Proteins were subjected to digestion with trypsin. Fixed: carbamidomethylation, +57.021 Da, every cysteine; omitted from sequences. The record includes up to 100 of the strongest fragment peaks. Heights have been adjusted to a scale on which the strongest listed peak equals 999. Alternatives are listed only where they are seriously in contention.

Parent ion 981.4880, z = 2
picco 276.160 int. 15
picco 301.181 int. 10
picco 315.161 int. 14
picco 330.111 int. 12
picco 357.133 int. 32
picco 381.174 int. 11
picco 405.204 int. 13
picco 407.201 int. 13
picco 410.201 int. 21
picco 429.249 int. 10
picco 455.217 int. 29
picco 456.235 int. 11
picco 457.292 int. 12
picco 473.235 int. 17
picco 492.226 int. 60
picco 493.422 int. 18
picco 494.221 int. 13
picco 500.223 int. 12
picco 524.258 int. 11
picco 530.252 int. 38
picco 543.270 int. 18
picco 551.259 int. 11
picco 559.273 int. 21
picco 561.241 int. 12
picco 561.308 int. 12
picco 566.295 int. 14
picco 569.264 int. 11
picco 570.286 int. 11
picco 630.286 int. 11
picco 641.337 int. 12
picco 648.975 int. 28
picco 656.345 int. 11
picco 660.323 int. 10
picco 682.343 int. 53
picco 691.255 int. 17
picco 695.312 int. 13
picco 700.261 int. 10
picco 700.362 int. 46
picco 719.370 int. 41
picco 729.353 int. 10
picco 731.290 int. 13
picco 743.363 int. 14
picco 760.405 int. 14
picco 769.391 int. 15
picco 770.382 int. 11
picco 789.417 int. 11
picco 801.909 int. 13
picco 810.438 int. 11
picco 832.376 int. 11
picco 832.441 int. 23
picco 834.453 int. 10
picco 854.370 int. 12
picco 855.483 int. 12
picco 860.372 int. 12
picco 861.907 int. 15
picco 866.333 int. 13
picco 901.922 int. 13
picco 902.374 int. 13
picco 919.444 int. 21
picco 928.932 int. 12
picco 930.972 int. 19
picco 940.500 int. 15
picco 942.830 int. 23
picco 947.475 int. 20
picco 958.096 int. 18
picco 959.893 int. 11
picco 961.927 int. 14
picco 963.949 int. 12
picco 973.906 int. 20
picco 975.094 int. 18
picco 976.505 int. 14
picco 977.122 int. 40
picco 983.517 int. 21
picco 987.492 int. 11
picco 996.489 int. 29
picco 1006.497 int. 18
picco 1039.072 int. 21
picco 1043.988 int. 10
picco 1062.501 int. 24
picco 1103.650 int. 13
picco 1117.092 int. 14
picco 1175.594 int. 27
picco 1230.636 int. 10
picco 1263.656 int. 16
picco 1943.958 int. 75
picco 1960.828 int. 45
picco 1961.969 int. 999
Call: GSGASLGGLSIDDINLSETR
Posterior probability: 0.90
Alternatives: none close
Theoretical neutral mass: 1960.9702 Da | Precursor mass error: -4.4 ppm | Bond coverage: 10 of 19 | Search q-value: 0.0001 | Taxon: Homo sapiens | Precursor neutral mass: 1960.961 Da
Assignments:
parent: 1961.969
b9-18: 682.343
b9: 700.362
y6: 719.370
b7: 530.252
b6-18: 455.217
y10: 1175.594
y9: 1062.501
y7: 832.441
y8: 947.475
b6: 473.235
b10-18: 769.391
y15^2: 801.909
y3: 405.204
b8-18: 569.264